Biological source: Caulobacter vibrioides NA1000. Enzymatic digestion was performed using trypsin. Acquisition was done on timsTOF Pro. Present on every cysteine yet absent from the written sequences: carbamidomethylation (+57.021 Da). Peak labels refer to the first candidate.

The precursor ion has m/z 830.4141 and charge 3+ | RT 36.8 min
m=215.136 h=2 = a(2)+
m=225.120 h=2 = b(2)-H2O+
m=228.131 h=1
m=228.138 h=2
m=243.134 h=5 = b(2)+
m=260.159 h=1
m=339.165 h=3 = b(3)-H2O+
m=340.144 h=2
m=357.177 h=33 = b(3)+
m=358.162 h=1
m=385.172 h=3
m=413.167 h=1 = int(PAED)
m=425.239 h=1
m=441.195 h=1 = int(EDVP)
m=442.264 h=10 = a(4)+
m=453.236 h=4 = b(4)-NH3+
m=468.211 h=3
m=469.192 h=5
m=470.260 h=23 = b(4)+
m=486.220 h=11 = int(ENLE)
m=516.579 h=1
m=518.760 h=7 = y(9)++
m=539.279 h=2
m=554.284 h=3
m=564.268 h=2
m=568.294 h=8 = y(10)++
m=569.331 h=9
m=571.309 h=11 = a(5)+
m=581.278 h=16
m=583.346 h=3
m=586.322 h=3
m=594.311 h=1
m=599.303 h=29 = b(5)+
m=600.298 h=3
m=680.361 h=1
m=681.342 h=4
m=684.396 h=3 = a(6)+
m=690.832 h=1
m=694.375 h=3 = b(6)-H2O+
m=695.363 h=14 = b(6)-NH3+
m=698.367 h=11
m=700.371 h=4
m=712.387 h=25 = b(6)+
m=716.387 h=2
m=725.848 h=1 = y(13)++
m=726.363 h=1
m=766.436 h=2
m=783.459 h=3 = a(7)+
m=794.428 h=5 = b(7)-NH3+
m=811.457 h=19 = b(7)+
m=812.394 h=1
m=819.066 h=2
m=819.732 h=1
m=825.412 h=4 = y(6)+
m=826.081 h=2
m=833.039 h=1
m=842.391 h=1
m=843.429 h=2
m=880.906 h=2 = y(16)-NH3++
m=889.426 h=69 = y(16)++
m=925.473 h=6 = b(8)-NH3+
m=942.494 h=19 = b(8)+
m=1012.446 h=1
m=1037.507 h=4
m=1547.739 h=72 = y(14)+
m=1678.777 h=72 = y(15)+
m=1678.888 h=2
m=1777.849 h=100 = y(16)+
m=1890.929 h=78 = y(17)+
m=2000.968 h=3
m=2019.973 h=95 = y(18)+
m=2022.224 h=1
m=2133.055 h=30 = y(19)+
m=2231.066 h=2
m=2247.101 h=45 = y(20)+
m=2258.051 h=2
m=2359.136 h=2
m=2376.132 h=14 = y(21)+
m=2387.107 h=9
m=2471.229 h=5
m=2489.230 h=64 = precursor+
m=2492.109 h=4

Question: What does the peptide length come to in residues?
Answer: It has 22 residues.

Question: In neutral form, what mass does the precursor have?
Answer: Mass (neutral) 2488.220 Da, computed as (m/z − 1.00728) × 3.

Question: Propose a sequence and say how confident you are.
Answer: IENLEIVMPAEDVPGGERPMHR
Probability correct: 99%

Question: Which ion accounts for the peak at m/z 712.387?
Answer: The identity of the m/z 712.387 peak is b(6)+: the first 6 residues (IENLEI), charge 1+.

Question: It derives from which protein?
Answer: Xaa-pro aminopeptidase (CCNA_01593, A0A0H3C8H0), residues 525 to 546.

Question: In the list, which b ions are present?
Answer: b2, b3, b4, b5, b6, b7 and b8.